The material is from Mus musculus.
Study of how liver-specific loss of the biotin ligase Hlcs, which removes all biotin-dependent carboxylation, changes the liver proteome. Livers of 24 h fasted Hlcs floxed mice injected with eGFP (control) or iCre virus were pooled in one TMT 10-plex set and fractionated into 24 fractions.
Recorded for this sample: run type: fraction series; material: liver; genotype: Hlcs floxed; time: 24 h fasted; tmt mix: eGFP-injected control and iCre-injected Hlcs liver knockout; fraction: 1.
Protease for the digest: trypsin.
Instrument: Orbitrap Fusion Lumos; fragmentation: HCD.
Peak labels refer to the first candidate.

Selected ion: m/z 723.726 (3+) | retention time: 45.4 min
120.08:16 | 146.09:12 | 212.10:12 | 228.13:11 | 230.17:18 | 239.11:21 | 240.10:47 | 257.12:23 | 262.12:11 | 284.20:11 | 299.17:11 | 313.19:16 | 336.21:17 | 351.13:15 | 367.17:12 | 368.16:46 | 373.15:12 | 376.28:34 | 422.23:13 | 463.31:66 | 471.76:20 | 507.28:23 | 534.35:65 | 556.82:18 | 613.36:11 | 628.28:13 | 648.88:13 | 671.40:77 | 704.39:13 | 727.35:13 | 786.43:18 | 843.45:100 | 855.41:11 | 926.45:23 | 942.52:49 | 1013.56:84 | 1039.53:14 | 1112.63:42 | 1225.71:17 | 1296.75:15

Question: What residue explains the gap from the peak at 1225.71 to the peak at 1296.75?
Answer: Gap: 71.04 | Match: alanine (A) | Residue mass: 71.04

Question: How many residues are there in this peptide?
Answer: 18 residues in total.

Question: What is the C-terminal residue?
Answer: It is lysine (K).

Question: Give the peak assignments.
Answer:
imm F: 120.08
VQ internal: 228.13
tag ion: 230.17
b2-H2O+: 239.11
b2-NH3+: 240.10
b2+: 257.12
FN internal: 262.12
ALV internal: 284.20
VQA internal: 299.17
QAL internal: 313.19
y4++: 336.21
b3-H2O+: 367.17
b3-NH3+: 368.16
y1+: 376.28
y6++: 422.23
y2+: 463.31
y7++: 471.76
y8++: 507.28
y3+: 534.35
y9++: 556.82
y10++: 613.36
b5-H2O+: 628.28
y11++: 648.88
y4+: 671.40
y12-NH3++: 704.39
b6-H2O+: 727.35
y5+: 786.43
y6+: 843.45
b7-H2O+: 855.41
b8-H2O+: 926.45
y7+: 942.52
y8+: 1013.56
b9-H2O+: 1039.53
y9+: 1112.63
y10+: 1225.71
y11+: 1296.75

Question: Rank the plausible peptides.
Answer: QQQFNVQALVAVGDHASK[TMT6plex]
Confidence: confident
Alternative assignments: none in contention

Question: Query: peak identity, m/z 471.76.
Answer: At m/z 471.76: y7++, corresponding to the last 7 residues (VGDHASK), charge 2+.

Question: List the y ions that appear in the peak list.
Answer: y1, y2, y3, y4, y5, y6, y7, y8, y9, y10 and y11.

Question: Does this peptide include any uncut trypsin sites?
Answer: There are none.

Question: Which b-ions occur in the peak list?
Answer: b2.